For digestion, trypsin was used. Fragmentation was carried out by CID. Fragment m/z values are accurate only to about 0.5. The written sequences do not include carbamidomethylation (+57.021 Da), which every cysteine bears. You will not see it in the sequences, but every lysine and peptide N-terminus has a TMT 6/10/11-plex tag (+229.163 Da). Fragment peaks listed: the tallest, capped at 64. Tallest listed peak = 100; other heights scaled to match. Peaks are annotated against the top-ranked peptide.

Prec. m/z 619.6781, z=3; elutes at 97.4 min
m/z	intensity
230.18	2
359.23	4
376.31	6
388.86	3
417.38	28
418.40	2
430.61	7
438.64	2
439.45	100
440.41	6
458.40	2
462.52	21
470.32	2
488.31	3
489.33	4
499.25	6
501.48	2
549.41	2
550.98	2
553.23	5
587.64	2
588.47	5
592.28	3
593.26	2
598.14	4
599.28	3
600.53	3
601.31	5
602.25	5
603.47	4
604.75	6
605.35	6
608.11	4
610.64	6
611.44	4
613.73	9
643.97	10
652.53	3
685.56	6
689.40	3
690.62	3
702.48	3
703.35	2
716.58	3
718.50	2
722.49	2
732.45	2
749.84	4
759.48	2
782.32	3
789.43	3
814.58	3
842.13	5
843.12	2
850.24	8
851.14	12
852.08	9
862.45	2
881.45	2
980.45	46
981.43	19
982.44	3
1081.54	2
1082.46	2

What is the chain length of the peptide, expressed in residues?
Peptide length = 11 residues.

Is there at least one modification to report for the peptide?
Modifications to report: none.

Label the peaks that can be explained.
y5 2+ (439.45) | b6 (980.45) | b6 isotope (981.43) | precursor-H2O 3+ (613.73) | y9 2+ (685.56) | b3 (601.31) | b10 2+ (842.13) | b1 (359.23) | b2 (488.31) | b4 (702.48) | b7 (1081.54)

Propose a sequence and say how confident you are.
EEITYDTPFKR - high, 98%

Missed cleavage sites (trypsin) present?
1 skipped, after K10.

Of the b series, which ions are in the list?
b1, b2, b3, b4, b6, b7 and b10.

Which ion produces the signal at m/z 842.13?
For m/z 842.13, the assignment is b10 2+: the first 10 residues (EEITYDTPFK), charge 2+.